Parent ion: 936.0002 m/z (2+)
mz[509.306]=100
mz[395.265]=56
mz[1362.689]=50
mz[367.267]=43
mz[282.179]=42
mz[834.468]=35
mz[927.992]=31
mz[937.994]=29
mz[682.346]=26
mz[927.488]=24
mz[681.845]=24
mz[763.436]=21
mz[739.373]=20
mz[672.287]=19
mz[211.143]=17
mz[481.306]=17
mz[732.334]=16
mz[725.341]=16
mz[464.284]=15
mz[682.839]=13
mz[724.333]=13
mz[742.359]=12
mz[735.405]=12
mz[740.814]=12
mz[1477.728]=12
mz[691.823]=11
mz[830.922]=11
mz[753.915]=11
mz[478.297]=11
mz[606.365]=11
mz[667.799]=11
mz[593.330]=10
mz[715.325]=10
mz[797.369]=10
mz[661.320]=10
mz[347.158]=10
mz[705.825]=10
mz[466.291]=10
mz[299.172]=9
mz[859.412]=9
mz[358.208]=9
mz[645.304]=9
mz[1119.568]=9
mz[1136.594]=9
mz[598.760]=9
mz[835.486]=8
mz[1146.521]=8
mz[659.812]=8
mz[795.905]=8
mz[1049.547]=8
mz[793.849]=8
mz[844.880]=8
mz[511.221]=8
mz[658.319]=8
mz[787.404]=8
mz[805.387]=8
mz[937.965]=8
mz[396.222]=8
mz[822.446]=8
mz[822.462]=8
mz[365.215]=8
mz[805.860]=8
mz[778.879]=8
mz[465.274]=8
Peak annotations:
  365.215 y3 +FAK
  478.297 y4 +I
  593.330 y5 +D
  763.436 y7 +GL
  834.468 y8 +A
  1049.547 y10 +NT
  1136.594 y11 +S
  1362.689 y13 +PE
  681.845 y13^2+
  830.922 y16^2+ +ALN
  211.143 b2 +[+26.0157]-LA
  282.179 b3 +A
  395.265 b4 +L
  509.306 b5 +N
  606.365 b6 +P
  735.405 b7 +E
  822.446 b8 +S
  1119.568 y11-NH3
  367.267 a4
  927.488 precursor-NH3^2+
  299.172 ALN internal
  396.222 ALNP internal
  682.346 y13^2+ 13C
  927.992 precursor-NH3^2+ 13C
Best match: [+26.0157]-LAALNPESNTAGLDIFAK [90%]
PTMs: an acetaldehyde adduct on the N-terminus
Precursor mass error: +1.2 ppm
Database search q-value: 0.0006
Protein: Chloride intracellular channel protein 1 (CLIC1, O00299)
Position in protein: 96-113
Protein's organism: Homo sapiens
Measured neutral mass: 1869.986 Da
Residues whose order the peaks leave open: L1-A2, N9-T10, G12-L13, F16-K18

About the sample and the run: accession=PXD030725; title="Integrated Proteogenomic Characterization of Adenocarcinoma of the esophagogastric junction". Biological source: Homo sapiens. Sample details: material: esophagogastric junction tissue. Cleavage enzyme: trypsin. MS/MS acquired on autoflex.